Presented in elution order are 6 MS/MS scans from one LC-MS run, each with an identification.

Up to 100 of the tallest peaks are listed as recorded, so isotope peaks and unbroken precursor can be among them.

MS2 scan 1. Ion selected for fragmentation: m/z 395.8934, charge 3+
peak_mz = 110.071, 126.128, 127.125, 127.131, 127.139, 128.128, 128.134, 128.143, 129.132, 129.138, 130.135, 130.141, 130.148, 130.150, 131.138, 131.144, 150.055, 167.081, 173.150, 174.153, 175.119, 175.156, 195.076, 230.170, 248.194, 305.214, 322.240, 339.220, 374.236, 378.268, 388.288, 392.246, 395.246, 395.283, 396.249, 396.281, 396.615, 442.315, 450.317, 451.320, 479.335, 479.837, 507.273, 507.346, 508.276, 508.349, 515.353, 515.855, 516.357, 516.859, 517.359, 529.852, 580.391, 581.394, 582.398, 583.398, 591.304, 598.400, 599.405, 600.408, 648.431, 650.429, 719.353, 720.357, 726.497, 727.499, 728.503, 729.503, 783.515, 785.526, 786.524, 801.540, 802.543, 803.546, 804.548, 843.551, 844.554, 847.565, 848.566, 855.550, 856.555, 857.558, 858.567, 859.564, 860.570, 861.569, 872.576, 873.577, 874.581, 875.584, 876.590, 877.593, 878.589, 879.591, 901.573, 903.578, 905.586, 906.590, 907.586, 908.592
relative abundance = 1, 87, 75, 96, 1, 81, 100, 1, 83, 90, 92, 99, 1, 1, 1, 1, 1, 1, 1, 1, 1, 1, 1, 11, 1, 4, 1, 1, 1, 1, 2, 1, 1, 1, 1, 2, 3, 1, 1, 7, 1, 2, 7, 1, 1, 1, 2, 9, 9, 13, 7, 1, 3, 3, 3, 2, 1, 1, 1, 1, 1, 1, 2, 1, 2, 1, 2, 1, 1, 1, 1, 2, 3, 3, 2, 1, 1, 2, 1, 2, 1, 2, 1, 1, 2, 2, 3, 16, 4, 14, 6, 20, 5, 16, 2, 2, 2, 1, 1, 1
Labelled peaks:
175.119	y1
591.304	b3
392.246	a1
110.071	H immonium
305.214	whole tag
126.128	reporter ion
127.125	reporter ion
127.131	reporter ion
127.139	reporter ion
128.128	reporter ion
128.134	reporter ion
128.143	reporter ion
129.132	reporter ion
129.138	reporter ion
130.135	reporter ion
130.141	reporter ion
130.148	reporter ion
131.138	reporter ion
131.144	reporter ion
Top hit: (tmtpro)-DGNIIHGR - fairly high
PTMs: a TMTpro tag on the N-terminus
Theoretical neutral mass: 1184.6587 Da
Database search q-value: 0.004
Neutral mass: 1184.658 Da

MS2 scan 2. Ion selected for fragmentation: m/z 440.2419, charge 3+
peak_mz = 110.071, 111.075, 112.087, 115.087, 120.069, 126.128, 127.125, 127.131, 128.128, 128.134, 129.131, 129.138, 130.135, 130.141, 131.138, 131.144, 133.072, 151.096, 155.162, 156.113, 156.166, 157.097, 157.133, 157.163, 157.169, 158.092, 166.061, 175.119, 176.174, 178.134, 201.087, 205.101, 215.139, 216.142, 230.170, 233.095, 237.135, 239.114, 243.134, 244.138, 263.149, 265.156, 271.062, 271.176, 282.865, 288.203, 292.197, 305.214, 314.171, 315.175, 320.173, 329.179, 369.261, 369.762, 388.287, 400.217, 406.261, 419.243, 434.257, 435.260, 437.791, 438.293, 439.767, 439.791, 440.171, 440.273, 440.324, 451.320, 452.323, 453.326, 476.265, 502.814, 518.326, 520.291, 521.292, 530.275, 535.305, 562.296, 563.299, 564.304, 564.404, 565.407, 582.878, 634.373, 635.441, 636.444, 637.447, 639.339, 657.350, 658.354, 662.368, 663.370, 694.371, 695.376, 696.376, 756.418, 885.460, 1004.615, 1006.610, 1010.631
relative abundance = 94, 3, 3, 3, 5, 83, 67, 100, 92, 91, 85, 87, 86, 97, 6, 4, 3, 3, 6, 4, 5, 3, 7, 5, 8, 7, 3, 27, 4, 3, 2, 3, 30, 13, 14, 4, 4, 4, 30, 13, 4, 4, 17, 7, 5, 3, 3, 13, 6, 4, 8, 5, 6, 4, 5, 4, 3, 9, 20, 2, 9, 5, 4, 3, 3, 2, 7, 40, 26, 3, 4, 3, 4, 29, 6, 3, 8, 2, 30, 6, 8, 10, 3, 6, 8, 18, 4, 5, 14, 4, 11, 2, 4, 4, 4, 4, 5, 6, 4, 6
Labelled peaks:
175.119	y1
288.203	y2
419.243	y3
520.291	y4
657.350	y5
329.179	y5++
756.418	y6
885.460	y7
434.257	b1
563.299	b2
662.368	b3
400.217	b4++
158.092	y1-NH3
271.176	y2-NH3
639.339	y5-H2O
320.173	y5-H2O++
406.261	a1
535.305	a2
634.373	a3
205.101	internal TM-CO
233.095	internal TM
237.135	internal VH
239.114	internal HT
110.071	H immonium
112.087	R-NH3 immonium
305.214	whole tag
126.128	reporter ion
127.125	reporter ion
127.131	reporter ion
128.128	reporter ion
128.134	reporter ion
129.131	reporter ion
129.138	reporter ion
130.135	reporter ion
130.141	reporter ion
131.138	reporter ion
131.144	reporter ion
111.075	H immonium isotope
435.260	b1 isotope
521.292	y4 isotope
564.304	b2 isotope
658.354	y5 isotope
663.370	b3 isotope
Top hit: (tmtpro)-EEVHTMLR - high
PTMs: a TMTpro tag on the N-terminus
Theoretical neutral mass: 1317.7036 Da
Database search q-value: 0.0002
Neutral mass: 1317.704 Da

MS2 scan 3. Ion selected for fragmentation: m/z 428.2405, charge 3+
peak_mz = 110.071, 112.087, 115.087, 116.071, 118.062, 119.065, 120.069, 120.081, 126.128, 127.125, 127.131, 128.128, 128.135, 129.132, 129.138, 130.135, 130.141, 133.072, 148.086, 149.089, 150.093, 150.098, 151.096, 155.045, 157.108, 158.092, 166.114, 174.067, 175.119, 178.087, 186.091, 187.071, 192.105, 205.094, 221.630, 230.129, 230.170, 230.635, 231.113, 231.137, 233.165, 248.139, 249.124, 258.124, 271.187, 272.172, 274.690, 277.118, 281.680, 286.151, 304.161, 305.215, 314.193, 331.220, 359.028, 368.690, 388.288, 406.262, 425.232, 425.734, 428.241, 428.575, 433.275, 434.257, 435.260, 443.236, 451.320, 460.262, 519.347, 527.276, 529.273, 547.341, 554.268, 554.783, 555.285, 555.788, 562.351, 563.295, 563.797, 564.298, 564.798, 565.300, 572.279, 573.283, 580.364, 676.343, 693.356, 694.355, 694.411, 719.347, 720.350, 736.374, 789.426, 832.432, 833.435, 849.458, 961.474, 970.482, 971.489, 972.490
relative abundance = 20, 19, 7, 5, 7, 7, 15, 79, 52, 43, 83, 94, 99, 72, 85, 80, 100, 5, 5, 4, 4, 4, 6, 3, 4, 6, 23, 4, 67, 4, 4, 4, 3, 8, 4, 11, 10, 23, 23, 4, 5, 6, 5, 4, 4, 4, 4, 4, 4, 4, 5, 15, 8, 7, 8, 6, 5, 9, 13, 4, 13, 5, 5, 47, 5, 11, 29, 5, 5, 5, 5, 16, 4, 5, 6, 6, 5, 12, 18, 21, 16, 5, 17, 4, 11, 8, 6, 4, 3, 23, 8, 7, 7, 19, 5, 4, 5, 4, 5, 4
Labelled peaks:
175.119	y1
331.220	y2
166.114	y2++
460.262	y3
230.635	y3++
736.374	y5
368.690	y5++
849.458	y6
425.232	y6++
434.257	b1
547.341	b2
694.411	b3
157.108	y1-H2O
158.092	y1-NH3
314.193	y2-NH3
443.236	y3-NH3
221.630	y3-H2O++
572.279	y4-NH3
286.151	y4-H2O++
719.347	y5-NH3
832.432	y6-NH3
406.262	a1
519.347	a2
428.241	prec+++
249.124	internal FE-CO
277.118	internal FE
112.087	R-NH3 immonium
120.081	F immonium
305.215	whole tag
126.128	reporter ion
127.125	reporter ion
127.131	reporter ion
128.128	reporter ion
128.135	reporter ion
129.132	reporter ion
129.138	reporter ion
130.135	reporter ion
130.141	reporter ion
231.137	y3++ isotope
425.734	y6++ isotope
428.575	prec+++ isotope
435.260	b1 isotope
573.283	y4-NH3 isotope
720.350	y5-NH3 isotope
833.435	y6-NH3 isotope
Top hit: (tmtpro)-ELFEERR - high
PTMs: a TMTpro tag on the N-terminus
Theoretical neutral mass: 1281.7002 Da
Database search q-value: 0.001
Neutral mass: 1281.700 Da

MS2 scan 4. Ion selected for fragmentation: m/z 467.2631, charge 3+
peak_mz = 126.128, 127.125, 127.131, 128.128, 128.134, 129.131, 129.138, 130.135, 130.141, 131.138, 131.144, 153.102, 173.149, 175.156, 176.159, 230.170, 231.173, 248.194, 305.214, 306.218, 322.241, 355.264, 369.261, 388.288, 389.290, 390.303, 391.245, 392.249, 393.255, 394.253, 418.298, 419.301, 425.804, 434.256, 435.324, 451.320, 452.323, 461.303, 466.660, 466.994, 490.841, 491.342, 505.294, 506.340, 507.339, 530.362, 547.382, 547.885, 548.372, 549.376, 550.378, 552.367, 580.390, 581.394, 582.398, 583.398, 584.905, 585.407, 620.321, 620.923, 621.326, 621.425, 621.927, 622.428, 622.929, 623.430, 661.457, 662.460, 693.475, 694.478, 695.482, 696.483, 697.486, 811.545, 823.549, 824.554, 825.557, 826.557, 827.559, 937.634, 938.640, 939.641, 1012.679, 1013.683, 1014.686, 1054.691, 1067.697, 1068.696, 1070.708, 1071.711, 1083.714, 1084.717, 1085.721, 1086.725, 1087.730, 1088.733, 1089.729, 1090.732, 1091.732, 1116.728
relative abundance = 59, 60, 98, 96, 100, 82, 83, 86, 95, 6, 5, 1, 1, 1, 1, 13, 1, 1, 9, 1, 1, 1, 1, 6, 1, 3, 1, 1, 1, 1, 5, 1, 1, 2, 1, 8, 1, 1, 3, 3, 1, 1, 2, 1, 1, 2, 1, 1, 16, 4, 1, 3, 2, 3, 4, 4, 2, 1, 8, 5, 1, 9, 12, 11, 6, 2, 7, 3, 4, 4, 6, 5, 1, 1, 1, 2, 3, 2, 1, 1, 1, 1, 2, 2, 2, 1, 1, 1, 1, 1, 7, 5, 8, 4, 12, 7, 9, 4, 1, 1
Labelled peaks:
451.320	y1
552.367	y2
434.256	b1
505.294	b2
620.321	b3
305.214	whole tag
126.128	reporter ion
127.125	reporter ion
127.131	reporter ion
128.128	reporter ion
128.134	reporter ion
129.131	reporter ion
129.138	reporter ion
130.135	reporter ion
130.141	reporter ion
131.138	reporter ion
131.144	reporter ion
306.218	whole tag isotope
452.323	y1 isotope
621.326	b3 isotope
Top hit: (tmtpro)-EADPMTK(tmtpro) - fairly high
PTMs: a TMTpro tag on the N-terminus and a TMTpro tag on K7
Theoretical neutral mass: 1398.7674 Da
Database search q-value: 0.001
Neutral mass: 1398.767 Da

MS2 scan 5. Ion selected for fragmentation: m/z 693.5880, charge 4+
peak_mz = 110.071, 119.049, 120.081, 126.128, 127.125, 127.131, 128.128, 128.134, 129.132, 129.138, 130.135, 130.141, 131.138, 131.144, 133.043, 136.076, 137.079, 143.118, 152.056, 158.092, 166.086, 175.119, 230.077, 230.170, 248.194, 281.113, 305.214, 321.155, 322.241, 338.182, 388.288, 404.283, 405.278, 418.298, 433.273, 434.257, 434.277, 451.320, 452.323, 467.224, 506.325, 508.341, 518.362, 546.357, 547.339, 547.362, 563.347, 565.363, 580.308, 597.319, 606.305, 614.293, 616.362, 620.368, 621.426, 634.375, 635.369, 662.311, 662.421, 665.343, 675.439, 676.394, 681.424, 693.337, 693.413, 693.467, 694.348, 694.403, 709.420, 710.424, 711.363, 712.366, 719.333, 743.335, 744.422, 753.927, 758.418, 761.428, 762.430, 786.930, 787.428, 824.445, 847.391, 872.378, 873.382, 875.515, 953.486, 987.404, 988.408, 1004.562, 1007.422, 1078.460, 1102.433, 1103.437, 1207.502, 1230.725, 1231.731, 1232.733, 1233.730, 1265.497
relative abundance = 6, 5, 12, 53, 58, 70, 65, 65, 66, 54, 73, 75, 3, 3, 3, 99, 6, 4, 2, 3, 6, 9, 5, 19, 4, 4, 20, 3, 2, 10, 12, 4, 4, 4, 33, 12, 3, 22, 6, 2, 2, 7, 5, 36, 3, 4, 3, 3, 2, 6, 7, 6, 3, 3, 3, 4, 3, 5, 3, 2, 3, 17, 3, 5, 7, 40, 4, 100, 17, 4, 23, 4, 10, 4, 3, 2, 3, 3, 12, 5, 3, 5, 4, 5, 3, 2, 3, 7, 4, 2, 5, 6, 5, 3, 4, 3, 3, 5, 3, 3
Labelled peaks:
175.119	y1
338.182	y2
467.224	y3
614.293	y4
743.335	y5
872.378	y6
987.404	y7
1102.433	y8
1265.497	y9
433.273	b1
546.357	b2
709.420	b3
753.927	b7++
158.092	y1-NH3
321.155	y2-NH3
405.278	a1
518.362	a2
681.424	a3
635.369	internal SDK(tmtpro)
120.081	F immonium
136.076	Y immonium
305.214	whole tag
126.128	reporter ion
127.125	reporter ion
127.131	reporter ion
128.128	reporter ion
128.134	reporter ion
129.132	reporter ion
129.138	reporter ion
130.135	reporter ion
130.141	reporter ion
131.138	reporter ion
131.144	reporter ion
137.079	Y immonium isotope
434.277	b1 isotope
547.362	b2 isotope
710.424	b3 isotope
873.382	y6 isotope
988.408	y7 isotope
1103.437	y8 isotope
Top hit: (tmtpro)-QIYYSDK(tmtpro)YDDEEFEYR - high
PTMs: a TMTpro tag on the N-terminus and a TMTpro tag on K7
Theoretical neutral mass: 2770.3259 Da
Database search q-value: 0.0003
Neutral mass: 2770.323 Da

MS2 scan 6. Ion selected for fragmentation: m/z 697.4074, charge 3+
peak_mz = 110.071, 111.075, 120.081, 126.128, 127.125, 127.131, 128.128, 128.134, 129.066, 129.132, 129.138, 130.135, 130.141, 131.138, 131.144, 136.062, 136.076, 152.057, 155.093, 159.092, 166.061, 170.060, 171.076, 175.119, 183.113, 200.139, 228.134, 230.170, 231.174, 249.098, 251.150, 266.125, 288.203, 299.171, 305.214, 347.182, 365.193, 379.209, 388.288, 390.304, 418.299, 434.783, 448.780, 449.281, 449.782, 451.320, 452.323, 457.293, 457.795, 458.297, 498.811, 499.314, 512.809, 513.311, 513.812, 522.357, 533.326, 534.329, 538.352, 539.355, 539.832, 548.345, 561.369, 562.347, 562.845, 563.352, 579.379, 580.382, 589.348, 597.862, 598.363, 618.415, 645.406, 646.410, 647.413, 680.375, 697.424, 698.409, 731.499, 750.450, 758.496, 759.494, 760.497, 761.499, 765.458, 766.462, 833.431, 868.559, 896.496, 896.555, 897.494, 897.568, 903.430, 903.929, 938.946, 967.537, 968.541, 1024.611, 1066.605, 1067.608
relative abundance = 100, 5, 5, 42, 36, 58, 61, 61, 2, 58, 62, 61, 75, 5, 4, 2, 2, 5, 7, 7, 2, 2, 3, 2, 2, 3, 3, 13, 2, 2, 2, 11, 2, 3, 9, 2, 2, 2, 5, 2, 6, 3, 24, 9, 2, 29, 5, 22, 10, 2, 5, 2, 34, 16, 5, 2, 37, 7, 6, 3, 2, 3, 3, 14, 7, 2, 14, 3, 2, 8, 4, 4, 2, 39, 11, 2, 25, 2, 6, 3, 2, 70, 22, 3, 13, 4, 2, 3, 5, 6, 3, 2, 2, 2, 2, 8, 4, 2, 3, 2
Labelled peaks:
451.320	y1
579.379	y2
765.458	y3
896.496	y4
967.537	y5
1066.605	y6
418.299	b1
533.326	b2
646.410	b3
759.494	b4
896.555	b5
448.780	b5++
1024.611	b6
512.809	b6++
562.347	b7++
597.862	b8++
561.369	y2-H2O
589.348	b8-NH3++
390.304	a1
618.415	a3
731.499	a4
868.559	a5
200.139	internal QV-CO
228.134	internal QV
251.150	internal LH
266.125	internal HQ
299.171	internal QVA
365.193	internal HQV
379.209	internal LHQ
110.071	H immonium
159.092	W immonium
305.214	whole tag
126.128	reporter ion
127.125	reporter ion
127.131	reporter ion
128.128	reporter ion
128.134	reporter ion
129.132	reporter ion
129.138	reporter ion
130.135	reporter ion
130.141	reporter ion
131.138	reporter ion
131.144	reporter ion
111.075	H immonium isotope
449.281	b5++ isotope
449.782	b5++ 2nd isotope
452.323	y1 isotope
513.311	b6++ isotope
513.812	b6++ 2nd isotope
534.329	b2 isotope
562.845	b7++ isotope
580.382	y2 isotope
598.363	b8++ isotope
647.413	b3 isotope
760.497	b4 isotope
761.499	b4 2nd isotope
766.462	y3 isotope
897.494	y4 isotope
968.541	y5 isotope
1067.608	y6 isotope
Top hit: (tmtpro)-LDILHQVAMWQK(tmtpro) - high
PTMs: a TMTpro tag on the N-terminus and a TMTpro tag on K12
Theoretical neutral mass: 2089.2003 Da
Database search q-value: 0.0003
Neutral mass: 2089.200 Da

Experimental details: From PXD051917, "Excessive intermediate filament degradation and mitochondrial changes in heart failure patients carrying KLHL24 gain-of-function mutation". Sample source (organism): Homo sapiens. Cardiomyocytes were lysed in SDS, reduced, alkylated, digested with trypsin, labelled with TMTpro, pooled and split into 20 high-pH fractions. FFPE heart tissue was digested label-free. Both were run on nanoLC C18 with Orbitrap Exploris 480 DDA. Enzyme used for proteolysis: trypsin. The peptide ions were fragmented by HCD; the mass spectrometer was Orbitrap Exploris 480.